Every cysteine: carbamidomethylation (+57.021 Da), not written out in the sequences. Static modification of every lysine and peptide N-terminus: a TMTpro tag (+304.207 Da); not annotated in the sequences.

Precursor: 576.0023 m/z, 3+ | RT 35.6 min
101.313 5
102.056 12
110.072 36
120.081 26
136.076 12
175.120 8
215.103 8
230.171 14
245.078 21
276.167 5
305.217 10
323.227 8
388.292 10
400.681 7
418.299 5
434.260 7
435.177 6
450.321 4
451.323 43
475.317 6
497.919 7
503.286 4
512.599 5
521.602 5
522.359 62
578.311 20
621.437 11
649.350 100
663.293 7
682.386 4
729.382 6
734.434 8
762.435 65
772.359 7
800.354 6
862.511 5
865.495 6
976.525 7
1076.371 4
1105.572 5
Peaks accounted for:
102.06 → E immonium
215.10 → internal-VD
245.08 → internal-DE
305.22 → tag ion
434.26 → b(1)
451.32 → y(1)
503.29 → b(2)-H2O
522.36 → y(2)
578.31 → b(3)
621.44 → y(3)
649.35 → b(4)
762.44 → b(5)
865.50 → y(5)
976.53 → b(7)
1105.57 → b(8)
Peptide: ESGALVDEVAK (firm)
Monoisotopic mass: 1724.9806 Da | Explained intensity: 64% | Backbone bonds with an ion: 9 of 10 | Protein match: Methionine aminopeptidase 2 (Metap2, O08663) | Location: 59-69 | Taxon: Mus musculus | Observed mass: 1724.985 Da | Order not shown by the fragments: S2-G3

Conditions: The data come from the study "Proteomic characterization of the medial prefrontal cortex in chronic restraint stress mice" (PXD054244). The specimen is from Mus musculus. Recorded for this sample: material: medial prefrontal cortex. The sample was digested using trypsin. The data come from Orbitrap Fusion Lumos.